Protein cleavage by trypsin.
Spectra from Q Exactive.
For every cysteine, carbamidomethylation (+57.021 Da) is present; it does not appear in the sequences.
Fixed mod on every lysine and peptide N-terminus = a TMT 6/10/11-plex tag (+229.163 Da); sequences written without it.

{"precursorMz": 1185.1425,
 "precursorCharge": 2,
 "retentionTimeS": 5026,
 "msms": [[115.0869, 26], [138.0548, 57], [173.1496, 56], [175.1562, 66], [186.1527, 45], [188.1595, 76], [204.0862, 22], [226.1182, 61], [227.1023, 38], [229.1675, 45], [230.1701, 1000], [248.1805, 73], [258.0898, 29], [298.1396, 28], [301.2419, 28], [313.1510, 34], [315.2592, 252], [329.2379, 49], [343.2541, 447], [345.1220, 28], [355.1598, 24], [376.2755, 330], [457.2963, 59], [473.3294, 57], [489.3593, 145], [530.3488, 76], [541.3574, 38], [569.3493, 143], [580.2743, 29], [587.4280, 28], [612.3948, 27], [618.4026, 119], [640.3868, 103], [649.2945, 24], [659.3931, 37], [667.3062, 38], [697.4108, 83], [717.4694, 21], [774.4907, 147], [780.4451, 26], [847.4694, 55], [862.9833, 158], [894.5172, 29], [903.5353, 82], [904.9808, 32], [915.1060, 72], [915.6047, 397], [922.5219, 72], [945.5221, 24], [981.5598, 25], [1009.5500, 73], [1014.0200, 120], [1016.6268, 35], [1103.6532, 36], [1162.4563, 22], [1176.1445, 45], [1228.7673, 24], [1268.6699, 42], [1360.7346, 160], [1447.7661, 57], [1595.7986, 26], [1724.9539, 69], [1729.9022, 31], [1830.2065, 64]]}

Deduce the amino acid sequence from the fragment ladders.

At charge 2+, a precursor m/z of 1185.1425 gives a neutral mass of 2368.270 Da.

Start at 19.018 (water plus a proton) and follow the y series from the C-terminus:
y1 376.2755: +357.2577 = K(+229.16)
y2 489.3593: +113.0838 = L/I
y3 618.4026: +129.0433 = E
y4 717.4694: +99.0668 = V
y5 774.4907: +57.0213 = G
y6 903.5353: +129.0446 = E
y7 1016.6268: +113.0915 = L/I
y8 1103.6532: +87.0264 = S
y10 1360.7346: +257.0814 = maybe C(+57.02) + P, or E + Q; order not shown
y11 1447.7661: +87.0315 = S
y 1729.9022: +282.1361 = an unread stretch
From the last y ion to the intact peptide (MH+): 639.38 = an unread stretch

The b ladder begins at 1.007 (a proton) and is read from the N-terminus:
b1 343.2541: +342.2468 = L/I with the terminal +229.16
b3 569.3493: +226.0952 = maybe E + P; order not shown
b4 640.3868: +71.0375 = A
b5 697.4108: +57.0240 = G
b7 922.5219: +225.1111 = maybe P + Q; order not shown
b8 1009.5500: +87.0281 = S
b 1595.7986: +586.2486 = an unread stretch

That gives L[226.0952 Da]AG[225.1111 Da]S[257.0814 Da]SLEGVELK; these steps do not settle the rest. L = Leu or Ile.

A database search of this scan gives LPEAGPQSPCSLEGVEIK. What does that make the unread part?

226.0952 = PE (calculated 226.095)
225.1111 = PQ (calculated 225.111)
257.0814 = PC(cam) (calculated 257.083)
Calculated mass 2368.271 Da; observed 2368.270 Da.

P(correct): 99%
Peak identities: 226.1182 PQ internal, 227.1023 PE internal, 230.1701 intact tag, 258.0898 PC internal, 298.1396 PEA internal, 313.1510 PQS internal, 315.2592 a(1), 343.2541 b(1), 345.1220 SPC internal, 355.1598 PEAG internal, 376.2755 y(1), 489.3593 y(2), 541.3574 a(3), 569.3493 b(3), 580.2743 PEAGPQ internal, 612.3948 a(4), 618.4026 y(3), 640.3868 b(4), 697.4108 b(5), 717.4694 y(4), 774.4907 y(5), 903.5353 y(6), 922.5219 b(7), 981.5598 a(8), 1009.5500 b(8), 1014.0200 y(17)++, 1016.6268 y(7), 1103.6532 y(8), 1176.1445 p-H2O++, 1360.7346 y(10), 1447.7661 y(11), 1595.7986 b(13), 1729.9022 y(14)